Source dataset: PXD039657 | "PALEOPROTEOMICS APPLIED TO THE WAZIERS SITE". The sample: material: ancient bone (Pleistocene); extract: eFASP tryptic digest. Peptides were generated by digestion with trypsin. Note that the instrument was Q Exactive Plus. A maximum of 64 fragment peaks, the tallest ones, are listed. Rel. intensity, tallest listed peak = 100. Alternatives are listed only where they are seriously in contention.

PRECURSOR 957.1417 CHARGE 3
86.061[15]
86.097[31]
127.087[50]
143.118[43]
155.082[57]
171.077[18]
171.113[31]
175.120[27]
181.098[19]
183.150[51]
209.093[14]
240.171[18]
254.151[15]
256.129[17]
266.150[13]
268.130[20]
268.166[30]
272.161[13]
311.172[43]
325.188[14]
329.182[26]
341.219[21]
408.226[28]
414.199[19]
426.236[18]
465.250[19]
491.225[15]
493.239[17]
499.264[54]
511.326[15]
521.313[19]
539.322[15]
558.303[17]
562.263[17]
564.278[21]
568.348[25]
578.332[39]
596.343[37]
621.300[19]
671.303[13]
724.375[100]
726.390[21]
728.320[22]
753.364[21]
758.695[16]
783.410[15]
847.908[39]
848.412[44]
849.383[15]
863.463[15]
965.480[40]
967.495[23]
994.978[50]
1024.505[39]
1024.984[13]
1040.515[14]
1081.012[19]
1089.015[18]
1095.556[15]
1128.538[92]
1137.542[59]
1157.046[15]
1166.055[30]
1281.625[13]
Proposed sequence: GLTGPIGPP[Oxidation]GP[Oxidation]AGAP[Oxidation]GDKGEAGPSGPAGPTGAR - leaning or GLTGPIGP[Oxidation]P[Oxidation]GPAGAP[Oxidation]GDKGEAGPSGPAGPTGAR - doubtful
Localization is not certain.
Neutral mass: 2868.403 Da
Ions assigned, taking the likeliest candidate: 1128.538 [y26-H2O++], 1137.542 [y26++], 155.082 [internal-GP], 127.087 [internal-GP-CO], 994.978 [y23-H2O++], 848.412 [y19++ 13C], 311.172 [b4-H2O], 143.118 [a2], 847.908 [y19++], 578.332 [b7-H2O], 596.343 [b7], 86.097 [L/I immonium], 171.113 [b2], 1166.055 [y27++], 268.166 [internal-GPI], 408.226 [b5-H2O], 175.120 [y1], 329.182 [b4], 568.348 [a7], 967.495 [y11], 726.390 [y8], 268.130 [internal-GPP[Oxidation]], 521.313 [b6-H2O], 414.199 [internal-P[Oxidation]GDK], 1089.015 [y25++], 171.077 [internal-P[Oxidation]G], 426.236 [b5], 256.129 [internal-TGP], 558.303 [y6], 863.463 [b10], 1157.046 [y27-H2O++], 539.322 [b6], 511.326 [a6], 783.410 [y9], 254.151 [b3-H2O], 1095.556 [y13], 325.188 [internal-GPIG], 1281.625 [y15], 272.161 [b3]